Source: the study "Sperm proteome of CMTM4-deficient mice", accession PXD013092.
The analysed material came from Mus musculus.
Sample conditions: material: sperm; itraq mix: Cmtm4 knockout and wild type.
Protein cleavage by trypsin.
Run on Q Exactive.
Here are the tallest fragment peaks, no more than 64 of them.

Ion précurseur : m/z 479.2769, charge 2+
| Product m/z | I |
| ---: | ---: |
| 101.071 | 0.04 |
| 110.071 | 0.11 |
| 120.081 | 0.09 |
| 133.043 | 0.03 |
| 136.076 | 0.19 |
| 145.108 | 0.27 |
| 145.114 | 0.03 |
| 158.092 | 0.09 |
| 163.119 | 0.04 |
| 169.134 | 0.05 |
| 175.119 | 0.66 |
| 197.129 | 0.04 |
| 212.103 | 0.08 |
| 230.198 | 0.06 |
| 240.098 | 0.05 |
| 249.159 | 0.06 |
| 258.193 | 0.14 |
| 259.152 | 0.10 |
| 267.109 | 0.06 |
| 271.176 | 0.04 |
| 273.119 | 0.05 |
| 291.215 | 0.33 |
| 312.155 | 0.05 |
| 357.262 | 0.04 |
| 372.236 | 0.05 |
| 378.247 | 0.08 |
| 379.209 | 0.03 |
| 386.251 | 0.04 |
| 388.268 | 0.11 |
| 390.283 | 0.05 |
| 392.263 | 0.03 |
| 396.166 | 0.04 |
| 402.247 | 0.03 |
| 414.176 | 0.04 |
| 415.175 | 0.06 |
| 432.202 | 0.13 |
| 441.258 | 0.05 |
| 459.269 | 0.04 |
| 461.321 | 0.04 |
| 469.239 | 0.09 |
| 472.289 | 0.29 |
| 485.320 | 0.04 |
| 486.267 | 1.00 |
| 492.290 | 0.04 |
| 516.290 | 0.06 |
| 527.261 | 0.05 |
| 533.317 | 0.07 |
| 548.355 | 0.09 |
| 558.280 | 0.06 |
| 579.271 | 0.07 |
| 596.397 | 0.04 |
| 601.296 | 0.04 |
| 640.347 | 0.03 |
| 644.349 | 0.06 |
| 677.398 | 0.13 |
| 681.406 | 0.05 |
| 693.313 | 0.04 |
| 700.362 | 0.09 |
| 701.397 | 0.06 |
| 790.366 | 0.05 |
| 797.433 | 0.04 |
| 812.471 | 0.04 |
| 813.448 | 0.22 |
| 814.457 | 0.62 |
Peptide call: [iTRAQ4plex]-LVDPVDR (prob. 0.95)
Modified residues: an iTRAQ 4-plex tag on the N-terminus
Formula: C39[13C]3H72N11[15N]O13
Precursor mass error: -2.1 ppm
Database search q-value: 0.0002
From protein: Large ribosomal subunit protein uL24m (Mrpl24, Q9CQ06)
Position in protein: 122-128
Organism: Mus musculus
Ions assigned: 145.108 -> whole tag; 158.092 -> y1-NH3; 175.119 -> y1; 230.198 -> a1; 258.193 -> b1; 273.119 -> y2-NH3; 312.155 -> internal VDP; 357.262 -> b2; 469.239 -> y4-NH3; 472.289 -> b3; 486.267 -> y4; 601.296 -> y5; 700.362 -> y6